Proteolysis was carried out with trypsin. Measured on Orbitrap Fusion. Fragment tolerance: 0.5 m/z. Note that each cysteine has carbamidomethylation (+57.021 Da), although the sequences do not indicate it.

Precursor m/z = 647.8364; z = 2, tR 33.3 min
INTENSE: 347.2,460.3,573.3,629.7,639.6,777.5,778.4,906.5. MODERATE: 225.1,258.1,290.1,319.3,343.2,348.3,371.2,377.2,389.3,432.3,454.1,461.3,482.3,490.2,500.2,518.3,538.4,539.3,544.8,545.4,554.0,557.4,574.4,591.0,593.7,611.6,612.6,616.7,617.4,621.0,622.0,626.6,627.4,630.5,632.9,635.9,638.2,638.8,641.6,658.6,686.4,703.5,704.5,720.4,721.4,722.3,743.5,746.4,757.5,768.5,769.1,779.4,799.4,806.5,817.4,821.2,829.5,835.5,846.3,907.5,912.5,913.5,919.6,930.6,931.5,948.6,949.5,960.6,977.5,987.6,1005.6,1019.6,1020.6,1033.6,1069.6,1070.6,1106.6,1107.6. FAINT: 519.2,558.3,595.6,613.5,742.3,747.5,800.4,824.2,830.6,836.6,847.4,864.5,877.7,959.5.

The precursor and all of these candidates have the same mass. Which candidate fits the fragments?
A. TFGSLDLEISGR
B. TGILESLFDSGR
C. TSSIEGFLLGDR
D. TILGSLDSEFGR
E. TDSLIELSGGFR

C. Matching the b and y ions to the spectrum gives 3 for A, 1 for B, 17 for C, 1 for D and 2 for E.

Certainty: 0.99
Assigned peaks: 290.1: y2 +DR; 347.2: y3 +G; 460.3: y4 +L; 573.3: y5 +L; 720.4: y6 +F; 777.5: y7 +G; 906.5: y8 +E; 1019.6: y9 +I; 1106.6: y10 +S; 554.0: y10(2+); 389.3: b4; 518.3: b5 +E; 835.5: b8 +GFL; 948.6: b9 +L; 1005.6: b10 +G; 703.5: y6-NH3; 258.1: b3-H2O; 371.2: b4-H2O; 500.2: b5-H2O; 557.4: b6-H2O; 817.4: b8-H2O; 930.6: b9-H2O; 987.6: b10-H2O; 490.2: a5; 638.8: parent-H2O(2+); 461.3: y4 13C; 519.2: b5 13C; 574.4: y5 13C; 721.4: y6 13C; 778.4: y7 13C; 836.6: b8 13C; 907.5: y8 13C; 931.5: b9-H2O 13C; 949.5: b9 13C; 1020.6: y9 13C; 1107.6: y10 13C